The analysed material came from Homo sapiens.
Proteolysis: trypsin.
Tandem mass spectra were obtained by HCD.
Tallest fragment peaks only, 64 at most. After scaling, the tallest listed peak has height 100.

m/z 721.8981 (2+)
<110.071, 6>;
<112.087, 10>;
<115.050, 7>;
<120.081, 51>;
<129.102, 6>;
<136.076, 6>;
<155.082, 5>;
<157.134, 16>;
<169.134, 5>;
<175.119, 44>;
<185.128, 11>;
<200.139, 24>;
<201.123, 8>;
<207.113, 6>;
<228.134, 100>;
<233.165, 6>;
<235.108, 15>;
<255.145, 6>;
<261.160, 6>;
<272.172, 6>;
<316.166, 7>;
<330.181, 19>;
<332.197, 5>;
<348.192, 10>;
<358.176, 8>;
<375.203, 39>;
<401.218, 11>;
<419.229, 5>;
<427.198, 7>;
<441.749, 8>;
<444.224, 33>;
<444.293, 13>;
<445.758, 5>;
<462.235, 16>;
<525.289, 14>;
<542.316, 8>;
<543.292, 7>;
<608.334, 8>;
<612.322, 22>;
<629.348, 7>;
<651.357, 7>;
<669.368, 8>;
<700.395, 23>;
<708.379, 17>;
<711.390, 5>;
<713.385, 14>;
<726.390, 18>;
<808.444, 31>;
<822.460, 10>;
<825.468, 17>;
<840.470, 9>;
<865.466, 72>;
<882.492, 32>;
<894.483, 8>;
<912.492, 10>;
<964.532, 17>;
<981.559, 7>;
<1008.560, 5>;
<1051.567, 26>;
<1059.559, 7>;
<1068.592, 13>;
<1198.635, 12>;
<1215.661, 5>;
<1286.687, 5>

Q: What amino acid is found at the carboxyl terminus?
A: Residue: arginine (R).

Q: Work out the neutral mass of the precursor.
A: 1441.782 Da [(m/z − 1.00728) × 2].

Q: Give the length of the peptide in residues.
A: 13 residues in total.

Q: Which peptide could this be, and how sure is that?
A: {"(carb)-AIFSVGPVSPNRR": 0.99}

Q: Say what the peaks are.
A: 112.087 [immonium R-17], 115.050 [b1], 120.081 [immonium F], 155.082 [GP internal], 175.119 [y1], 200.139 [a2], 207.113 [FS-28 internal], 228.134 [b2], 233.165 [IF-28 internal], 235.108 [FS internal], 261.160 [IF internal], 330.181 [IFS-18 internal], 348.192 [IFS internal], 375.203 [b3], 441.749 [y8^2], 444.224 [b4-18], 462.235 [b4], 525.289 [y4-17], 542.316 [y4], 543.292 [b5-18], 608.334 [y11^2], 612.322 [y5-17], 629.348 [y5], 651.357 [PVSPNR internal], 711.390 [y6-17], 713.385 [parent-17^2], 808.444 [y7-17], 825.468 [y7], 865.466 [y8-17], 882.492 [y8], 964.532 [y9-17], 981.559 [y9], 1051.567 [y10-17], 1068.592 [y10], 1198.635 [y11-17], 1215.661 [y11]

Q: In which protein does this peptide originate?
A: Leukocyte immunoglobulin-like receptor subfamily B member 2 (LILRB2, Q8N423), residues 179 to 191.